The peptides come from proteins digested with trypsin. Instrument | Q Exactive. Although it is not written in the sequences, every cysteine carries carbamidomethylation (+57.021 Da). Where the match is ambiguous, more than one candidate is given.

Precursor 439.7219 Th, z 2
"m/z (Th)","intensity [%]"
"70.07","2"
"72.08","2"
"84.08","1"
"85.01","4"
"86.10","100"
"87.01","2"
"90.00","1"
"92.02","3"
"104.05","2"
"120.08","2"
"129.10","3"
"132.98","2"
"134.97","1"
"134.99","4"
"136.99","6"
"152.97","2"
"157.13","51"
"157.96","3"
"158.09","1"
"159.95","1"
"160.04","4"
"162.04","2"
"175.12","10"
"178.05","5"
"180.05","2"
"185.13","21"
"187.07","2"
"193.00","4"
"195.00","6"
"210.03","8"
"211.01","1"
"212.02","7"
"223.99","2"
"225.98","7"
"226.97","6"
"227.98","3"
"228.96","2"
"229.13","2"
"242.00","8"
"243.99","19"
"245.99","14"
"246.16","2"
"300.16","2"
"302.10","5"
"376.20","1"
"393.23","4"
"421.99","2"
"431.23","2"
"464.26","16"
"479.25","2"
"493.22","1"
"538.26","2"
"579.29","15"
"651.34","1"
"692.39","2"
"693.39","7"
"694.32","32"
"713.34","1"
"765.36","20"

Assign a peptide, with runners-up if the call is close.
LADDAFAR
Match probability: 0.99

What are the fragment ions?
175.12: y1, 246.16: y2, 393.23: y3, 464.26: y4, 579.29: y5, 694.32: y6, 765.36: y7, 185.13: b2, 300.16: b3, 158.09: y1-NH3, 229.13: y2-NH3, 376.20: y3-NH3, 157.13: a2, 187.07: int AD, 302.10: int ADD, 86.10: Imm-L/I, 120.08: Imm-F

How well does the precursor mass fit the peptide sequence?
The calculated m/z equals 439.7220; accordingly, the error equals -0.2 ppm.

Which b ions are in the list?
b2 and b3.

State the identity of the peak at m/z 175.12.
m/z: 175.12 | Ion: y1 | Description: the last residue (R), charge 1+

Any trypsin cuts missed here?
No, none.